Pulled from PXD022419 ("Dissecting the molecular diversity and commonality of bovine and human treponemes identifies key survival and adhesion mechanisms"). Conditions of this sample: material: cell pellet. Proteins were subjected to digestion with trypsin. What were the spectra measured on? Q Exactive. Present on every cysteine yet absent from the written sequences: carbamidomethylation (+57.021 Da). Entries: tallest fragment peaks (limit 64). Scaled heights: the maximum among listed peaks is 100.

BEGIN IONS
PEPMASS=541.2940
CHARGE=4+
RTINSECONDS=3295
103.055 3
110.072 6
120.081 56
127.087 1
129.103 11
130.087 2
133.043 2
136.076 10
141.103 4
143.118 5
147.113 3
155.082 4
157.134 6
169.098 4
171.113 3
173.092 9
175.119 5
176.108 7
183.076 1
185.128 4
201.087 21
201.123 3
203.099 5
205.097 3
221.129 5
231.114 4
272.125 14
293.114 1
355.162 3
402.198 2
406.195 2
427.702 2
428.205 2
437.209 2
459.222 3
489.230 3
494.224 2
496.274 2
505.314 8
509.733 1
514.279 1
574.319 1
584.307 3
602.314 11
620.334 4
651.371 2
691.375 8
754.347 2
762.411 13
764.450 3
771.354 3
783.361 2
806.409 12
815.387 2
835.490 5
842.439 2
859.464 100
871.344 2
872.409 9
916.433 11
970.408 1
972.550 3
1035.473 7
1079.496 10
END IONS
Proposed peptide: KASDSLFGLAEALPAADKTTR [confident, 99%]
Chemical formula: C94H156N26O32 | Monoisotopic mass: 2161.1379 Da | Explained intensity: 68% | Bond coverage: 11 of 20 | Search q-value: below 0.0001 | Measured neutral mass: 2161.147 Da
What each peak is: 120.081: immonium F; 141.103: internal PA-CO; 143.118: internal GL-CO; 157.134: internal LA-CO; 169.098: internal PA; 171.113: internal GL; 173.092: internal AE-CO; 175.119: y1; 183.076: internal AE-H2O; 185.128: internal LA; 201.087: internal AE; 201.123: internal SL; 205.097: internal FG; 272.125: internal AEA; 355.162: internal PAAD; 402.198: b4; 489.230: b5; 505.314: y4; 574.319: a6; 584.307: b6-H2O; 602.314: b6; 620.334: y5; 691.375: y6; 762.411: y7; 806.409: b8; 842.439: y8-NH3; 859.464: y8; 972.550: y9